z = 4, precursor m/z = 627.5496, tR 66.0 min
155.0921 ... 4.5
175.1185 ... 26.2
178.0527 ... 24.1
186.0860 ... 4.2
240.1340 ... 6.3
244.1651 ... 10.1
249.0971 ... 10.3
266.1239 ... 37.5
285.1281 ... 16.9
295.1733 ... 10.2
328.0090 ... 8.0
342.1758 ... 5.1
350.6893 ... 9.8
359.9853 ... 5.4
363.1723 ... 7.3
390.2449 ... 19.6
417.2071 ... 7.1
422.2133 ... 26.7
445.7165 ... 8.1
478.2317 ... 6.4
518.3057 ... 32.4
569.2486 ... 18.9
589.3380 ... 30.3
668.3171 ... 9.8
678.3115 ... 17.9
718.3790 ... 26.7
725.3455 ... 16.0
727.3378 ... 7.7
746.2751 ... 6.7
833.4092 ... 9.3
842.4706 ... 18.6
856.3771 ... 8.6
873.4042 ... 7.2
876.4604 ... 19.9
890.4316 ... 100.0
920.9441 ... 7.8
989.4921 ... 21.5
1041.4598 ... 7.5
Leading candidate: HQGVM[+15.9949]VGMGQKDAYVGDEAQSKR
Reliability: secure, 99%
Formula: C103H167N33O36S2; Calculated monoisotopic mass: 2506.1693 Da; Precursor mass error: +0.0 ppm; Matched intensity: 78%
Assignments:
ion	m/z
y_1	175.12
QG internal	186.09
y_6+++	240.13
b_2-NH3	249.10
b_2	266.12
b_5++	285.13
y_5++	295.17
y_6-H2O++	350.69
b_7++	363.17
y_3	390.24
y_7++	417.21
b_4	422.21
y_8++	445.72
KDAY internal	478.23
y_4	518.31
b_5	569.25
y_5	589.34
b_6	668.32
b_13++	678.31
y_6	718.38
y_7	833.41
b_8	856.38
y_8-NH3	873.40
y_8	890.43
y_9	989.49
b_10	1041.46

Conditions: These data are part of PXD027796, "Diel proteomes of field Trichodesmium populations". Sample conditions: organism: Trichodesmium; material: colonies of mixed morphology; setting: open ocean surface, subtropical Atlantic; extract: SDS protein extract, tryptic digest. The proteins had been digested by trypsin. Run on Q Exactive HF.